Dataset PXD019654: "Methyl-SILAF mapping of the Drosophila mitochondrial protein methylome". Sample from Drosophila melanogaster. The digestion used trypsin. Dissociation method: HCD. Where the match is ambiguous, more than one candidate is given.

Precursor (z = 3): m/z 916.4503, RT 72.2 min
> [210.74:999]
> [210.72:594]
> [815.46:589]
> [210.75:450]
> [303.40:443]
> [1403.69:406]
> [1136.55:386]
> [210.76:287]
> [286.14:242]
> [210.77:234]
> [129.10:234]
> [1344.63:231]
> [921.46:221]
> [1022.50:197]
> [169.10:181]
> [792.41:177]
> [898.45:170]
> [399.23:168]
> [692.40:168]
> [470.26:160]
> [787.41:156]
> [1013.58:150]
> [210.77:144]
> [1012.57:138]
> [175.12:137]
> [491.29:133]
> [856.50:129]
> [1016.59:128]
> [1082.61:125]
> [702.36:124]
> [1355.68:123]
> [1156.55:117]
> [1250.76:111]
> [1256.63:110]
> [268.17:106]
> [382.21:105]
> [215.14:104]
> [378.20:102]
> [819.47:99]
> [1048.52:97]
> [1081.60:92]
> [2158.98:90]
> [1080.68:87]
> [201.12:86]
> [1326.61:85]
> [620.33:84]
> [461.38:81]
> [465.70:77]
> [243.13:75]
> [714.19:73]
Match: ISGNTEKPAEESTPAVNTETAEIGSSK [90%]
Molecular formula: C113H187N31O48; Matched intensity: 31%; Bond coverage: 10 of 26; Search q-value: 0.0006; From protein: RH13070p (mRpS28, Q8SX15); Residues: 30-56; Organism: Drosophila melanogaster; Measured neutral mass: 2746.329 Da; Cleavage: one end was not made by the enzyme; Order taken from the database: I1-S2, G3-E11, S12-T13, P14-V16, T20-A21, G24-K27
Peak assignments: y1-H2O+ at 129.10, b2+ at 201.12, internal-PAV at 268.17, internal-STP at 286.14, y4+ at 378.20, internal-PAVN at 382.21, y5+ at 491.29, y6+ at 620.33, y14++ at 702.36, y8+ at 792.41, y9+ at 921.46, y10+ at 1022.50, y11+ at 1136.55, b11+ at 1156.55, b13-H2O+ at 1326.61, b13+ at 1344.63, y14+ at 1403.69